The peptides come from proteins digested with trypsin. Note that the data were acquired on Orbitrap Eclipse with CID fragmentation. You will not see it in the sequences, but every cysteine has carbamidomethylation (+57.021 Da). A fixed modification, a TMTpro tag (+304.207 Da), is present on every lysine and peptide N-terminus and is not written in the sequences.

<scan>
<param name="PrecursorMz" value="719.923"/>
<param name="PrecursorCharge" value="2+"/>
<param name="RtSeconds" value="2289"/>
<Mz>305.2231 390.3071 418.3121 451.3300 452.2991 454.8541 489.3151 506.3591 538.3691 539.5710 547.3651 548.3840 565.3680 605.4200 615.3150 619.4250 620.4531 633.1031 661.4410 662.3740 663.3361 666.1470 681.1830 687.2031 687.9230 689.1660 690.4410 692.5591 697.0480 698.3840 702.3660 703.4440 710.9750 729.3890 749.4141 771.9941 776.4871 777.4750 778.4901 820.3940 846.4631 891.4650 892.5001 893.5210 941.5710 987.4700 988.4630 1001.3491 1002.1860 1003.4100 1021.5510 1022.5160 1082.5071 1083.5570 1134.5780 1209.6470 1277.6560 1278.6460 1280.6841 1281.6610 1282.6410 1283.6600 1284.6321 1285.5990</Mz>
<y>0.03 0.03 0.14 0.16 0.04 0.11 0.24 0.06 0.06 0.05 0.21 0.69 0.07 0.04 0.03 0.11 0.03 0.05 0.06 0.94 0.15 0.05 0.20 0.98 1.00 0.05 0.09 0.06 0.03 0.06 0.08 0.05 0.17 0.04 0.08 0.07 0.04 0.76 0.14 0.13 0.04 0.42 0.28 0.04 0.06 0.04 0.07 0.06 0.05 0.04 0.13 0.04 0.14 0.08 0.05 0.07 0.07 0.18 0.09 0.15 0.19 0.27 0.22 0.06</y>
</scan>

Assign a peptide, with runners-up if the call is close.
* LEN[+0.9840]SAAPK | 99%

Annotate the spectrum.
662.3740 → b3+
777.4750 → y5+
548.3840 → y2+
891.4650 → b6+
892.5001 → y6+
547.3651 → b2+
451.3300 → y1+
778.4901 → y5+ isotope
418.3121 → b1+
1021.5510 → y7+
619.4250 → y3+
690.4410 → y4+
749.4141 → b4+
390.3071 → a1+

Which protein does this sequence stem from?
Splicing factor 3B subunit 2 (SF3B2, Q13435), residues 413 to 420.

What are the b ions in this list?
b1, b2, b3, b4 and b6.

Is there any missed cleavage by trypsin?
No, none.